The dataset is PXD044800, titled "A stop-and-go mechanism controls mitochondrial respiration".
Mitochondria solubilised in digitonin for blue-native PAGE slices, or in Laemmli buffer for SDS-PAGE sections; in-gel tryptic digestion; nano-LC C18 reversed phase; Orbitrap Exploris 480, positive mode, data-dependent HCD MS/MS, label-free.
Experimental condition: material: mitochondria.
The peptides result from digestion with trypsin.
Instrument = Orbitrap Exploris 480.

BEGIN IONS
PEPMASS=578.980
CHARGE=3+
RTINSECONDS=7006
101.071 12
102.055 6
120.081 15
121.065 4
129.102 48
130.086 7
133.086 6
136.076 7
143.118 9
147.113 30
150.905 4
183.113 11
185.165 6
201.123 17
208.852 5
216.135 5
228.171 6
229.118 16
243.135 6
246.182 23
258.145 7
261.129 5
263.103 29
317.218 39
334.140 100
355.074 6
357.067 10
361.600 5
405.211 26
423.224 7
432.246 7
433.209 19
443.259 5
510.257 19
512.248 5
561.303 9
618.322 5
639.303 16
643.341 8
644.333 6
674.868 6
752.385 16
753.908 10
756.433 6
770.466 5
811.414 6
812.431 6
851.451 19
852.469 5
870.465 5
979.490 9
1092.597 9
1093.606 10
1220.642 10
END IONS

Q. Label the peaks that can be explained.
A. [(147.113, "y1"), (423.224, "y3"), (510.257, "y4"), (639.303, "y5"), (752.385, "y6"), (851.451, "y7"), (1092.597, "y9"), (1220.642, "y10"), (674.868, "y11++"), (753.908, "y13++"), (811.414, "y14++"), (229.118, "b2"), (258.145, "b5++"), (643.341, "b6"), (756.433, "b7"), (129.102, "y1-H2O"), (130.086, "y1-NH3"), (405.211, "y3-H2O"), (201.123, "a2"), (101.071, "immonium Q"), (102.055, "immonium E"), (120.081, "immonium F"), (1093.606, "y9 13C")]

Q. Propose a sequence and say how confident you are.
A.
  IDASKQLQVIESFEK (prob. 99%)

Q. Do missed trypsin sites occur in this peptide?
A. 1, located after K5.

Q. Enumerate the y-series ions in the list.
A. y1, y3, y4, y5, y6, y7, y9, y10, y11, y13 and y14.

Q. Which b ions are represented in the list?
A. b2, b5, b6 and b7.